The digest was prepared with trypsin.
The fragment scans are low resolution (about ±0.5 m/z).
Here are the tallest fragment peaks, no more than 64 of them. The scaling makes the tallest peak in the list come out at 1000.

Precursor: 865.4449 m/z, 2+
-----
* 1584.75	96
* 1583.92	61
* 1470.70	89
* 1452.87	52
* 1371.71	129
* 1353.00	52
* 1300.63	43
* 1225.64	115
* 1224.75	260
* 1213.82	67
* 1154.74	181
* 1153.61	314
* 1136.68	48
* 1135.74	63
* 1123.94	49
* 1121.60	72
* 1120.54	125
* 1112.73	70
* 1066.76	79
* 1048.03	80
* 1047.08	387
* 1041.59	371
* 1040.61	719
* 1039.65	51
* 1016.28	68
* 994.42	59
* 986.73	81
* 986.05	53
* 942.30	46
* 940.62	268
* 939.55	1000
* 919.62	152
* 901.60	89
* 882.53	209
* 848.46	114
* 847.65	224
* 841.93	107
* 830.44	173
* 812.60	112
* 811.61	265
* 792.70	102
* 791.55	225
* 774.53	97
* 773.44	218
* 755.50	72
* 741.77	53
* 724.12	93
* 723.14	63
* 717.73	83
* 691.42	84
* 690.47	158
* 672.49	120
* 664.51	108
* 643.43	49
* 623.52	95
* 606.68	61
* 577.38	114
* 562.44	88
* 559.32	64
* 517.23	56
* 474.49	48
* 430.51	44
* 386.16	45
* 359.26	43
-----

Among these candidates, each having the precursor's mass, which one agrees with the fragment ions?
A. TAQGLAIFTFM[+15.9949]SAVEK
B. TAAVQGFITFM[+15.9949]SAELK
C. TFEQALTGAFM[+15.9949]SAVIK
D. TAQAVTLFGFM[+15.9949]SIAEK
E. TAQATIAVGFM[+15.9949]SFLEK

Option C, TFEQALTGAFM[+15.9949]SAVIK. Matched b and y ions: 1 for A, 3 for B, 23 for C, 1 for D and 2 for E.

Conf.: 0.99
Fragment ions: 939.55 = y9 | 1040.61 = y10 | 1041.59 = y10 iso1 | 1153.61 = y11 | 940.62 = y9 iso1 | 811.61 = y7 | 1224.75 = y12 | 791.55 = b7 | 773.44 = b7-18 | 882.53 = y8 | 1154.74 = y11 iso1 | 830.44 = b8-18 | 690.47 = b6 | 919.62 = b9 | 1371.71 = b13 | 672.49 = b6-18 | 1225.64 = y12 iso1 | 577.38 = b5 | 812.60 = y7 iso1 | 664.51 = y6 | 792.70 = b7 iso1 | 901.60 = b9-18 | 1470.70 = b14 | 691.42 = b6 iso1 | 1066.76 = b10 | 1213.82 = b11 | 559.32 = b5-18 | 1135.74 = y11-18 | 1583.92 = b15 | 741.77 = y14^2 | 1452.87 = b14-18 | 430.51 = y4 | 359.26 = y3 | 1300.63 = b12